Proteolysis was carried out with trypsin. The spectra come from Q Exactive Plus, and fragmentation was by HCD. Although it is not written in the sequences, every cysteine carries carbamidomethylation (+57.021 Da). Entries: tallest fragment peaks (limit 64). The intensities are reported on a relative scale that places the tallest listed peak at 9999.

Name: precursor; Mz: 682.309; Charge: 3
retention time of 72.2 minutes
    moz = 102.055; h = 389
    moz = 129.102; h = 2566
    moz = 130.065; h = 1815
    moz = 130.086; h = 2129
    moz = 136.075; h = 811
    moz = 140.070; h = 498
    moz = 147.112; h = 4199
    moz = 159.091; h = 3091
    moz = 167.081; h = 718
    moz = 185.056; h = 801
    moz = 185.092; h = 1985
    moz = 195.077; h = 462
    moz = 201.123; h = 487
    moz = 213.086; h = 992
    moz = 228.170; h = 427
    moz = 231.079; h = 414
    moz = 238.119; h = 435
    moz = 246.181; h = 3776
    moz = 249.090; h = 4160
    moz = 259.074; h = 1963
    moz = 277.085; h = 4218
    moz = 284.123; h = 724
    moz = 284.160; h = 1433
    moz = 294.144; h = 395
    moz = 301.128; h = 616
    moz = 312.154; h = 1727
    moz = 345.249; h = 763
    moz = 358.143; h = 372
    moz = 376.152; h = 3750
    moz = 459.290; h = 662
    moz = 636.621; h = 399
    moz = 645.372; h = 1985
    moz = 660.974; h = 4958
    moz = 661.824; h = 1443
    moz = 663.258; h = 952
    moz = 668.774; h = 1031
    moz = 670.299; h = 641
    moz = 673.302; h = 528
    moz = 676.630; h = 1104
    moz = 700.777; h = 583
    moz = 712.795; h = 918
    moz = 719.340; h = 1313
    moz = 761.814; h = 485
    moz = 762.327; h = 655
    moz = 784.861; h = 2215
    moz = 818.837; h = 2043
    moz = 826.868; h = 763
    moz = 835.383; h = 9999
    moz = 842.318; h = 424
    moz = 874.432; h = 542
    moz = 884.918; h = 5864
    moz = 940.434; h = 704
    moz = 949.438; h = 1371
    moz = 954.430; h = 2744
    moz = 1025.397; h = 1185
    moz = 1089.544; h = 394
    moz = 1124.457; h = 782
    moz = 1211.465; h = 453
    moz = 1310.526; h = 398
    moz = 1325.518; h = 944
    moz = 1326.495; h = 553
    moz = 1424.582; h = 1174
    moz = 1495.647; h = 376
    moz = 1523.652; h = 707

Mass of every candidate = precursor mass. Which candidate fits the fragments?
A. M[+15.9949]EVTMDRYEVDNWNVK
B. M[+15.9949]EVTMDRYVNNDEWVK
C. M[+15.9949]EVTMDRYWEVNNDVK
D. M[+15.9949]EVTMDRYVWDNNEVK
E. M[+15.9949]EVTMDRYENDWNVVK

E fits best. b and y ions matched to peaks: 11 for A, 10 for B, 10 for C, 10 for D and 15 for E.

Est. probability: 0.99
Assigned peaks:
y_13(2+)	835.383
y_14(2+)	884.918
precursor-CH4SO(3+)	660.974
b_2	277.085
y_1	147.112
a_2	249.090
y_2	246.181
b_3	376.152
Imm-W	159.091
y_1-H2O	129.102
y_12(2+)	784.861
y_1-NH3	130.086
y_5	645.372
b_2-H2O	259.074
b_3-CH4SO	312.154
y_10(2+)	661.824
y_15(2+)	949.438
y_11(2+)	719.340
b_8-NH3	1025.397
precursor-NH3(3+)	676.630
b_2-CH4SO	213.086
Imm-Y	136.075
y_3	345.249
y_13-NH3(2+)	826.868
y_15-H2O(2+)	940.434
y_4	459.290
int. WN	301.128
b_11(2+)	700.777
y_7	874.432
int. VT	201.123
y_2-H2O	228.170
b_13-NH3(2+)	842.318
Imm-E	102.055
b_3-H2O	358.143